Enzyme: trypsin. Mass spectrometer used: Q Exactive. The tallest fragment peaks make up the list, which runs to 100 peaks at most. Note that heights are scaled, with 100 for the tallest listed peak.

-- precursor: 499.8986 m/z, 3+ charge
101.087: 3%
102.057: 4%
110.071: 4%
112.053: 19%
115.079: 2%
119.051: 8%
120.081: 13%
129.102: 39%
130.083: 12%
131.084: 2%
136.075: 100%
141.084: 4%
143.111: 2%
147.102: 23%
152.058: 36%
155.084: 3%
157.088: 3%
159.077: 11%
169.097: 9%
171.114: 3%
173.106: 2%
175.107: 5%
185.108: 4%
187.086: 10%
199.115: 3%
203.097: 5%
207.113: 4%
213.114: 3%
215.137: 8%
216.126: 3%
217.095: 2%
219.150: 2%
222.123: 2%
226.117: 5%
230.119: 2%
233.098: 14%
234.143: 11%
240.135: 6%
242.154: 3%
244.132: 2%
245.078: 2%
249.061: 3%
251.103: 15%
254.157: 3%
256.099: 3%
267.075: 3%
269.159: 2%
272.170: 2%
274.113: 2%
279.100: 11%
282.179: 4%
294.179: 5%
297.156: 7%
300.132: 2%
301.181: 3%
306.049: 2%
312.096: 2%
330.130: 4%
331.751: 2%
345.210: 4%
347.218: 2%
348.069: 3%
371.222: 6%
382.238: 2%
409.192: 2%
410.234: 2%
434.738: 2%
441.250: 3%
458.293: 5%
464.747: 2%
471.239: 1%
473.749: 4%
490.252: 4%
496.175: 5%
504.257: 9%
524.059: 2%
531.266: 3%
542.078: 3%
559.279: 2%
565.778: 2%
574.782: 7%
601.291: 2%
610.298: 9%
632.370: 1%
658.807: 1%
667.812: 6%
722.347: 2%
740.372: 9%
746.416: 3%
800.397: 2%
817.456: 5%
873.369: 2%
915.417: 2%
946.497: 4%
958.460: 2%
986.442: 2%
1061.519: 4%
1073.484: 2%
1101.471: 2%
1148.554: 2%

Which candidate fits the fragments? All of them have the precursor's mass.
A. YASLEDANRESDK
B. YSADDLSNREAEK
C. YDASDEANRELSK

Answer: C

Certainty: very high
What each peak is: imm. Y = 136.075, y1-H2O = 129.102, a2 = 251.103, b2 = 279.100, y2 = 234.143, y11 2+ = 610.298, y10 2+ = 574.782, y12 2+ = 667.812, y7 = 817.456, y8 = 946.497, y8 2+ = 473.749, y9 = 1061.519, y6 = 746.416, y9 2+ = 531.266, y10 = 1148.554, y8-H2O 2+ = 464.747, y11-H2O 2+ = 601.291, y10-H2O 2+ = 565.778, y5 = 632.370, y12-H2O 2+ = 658.807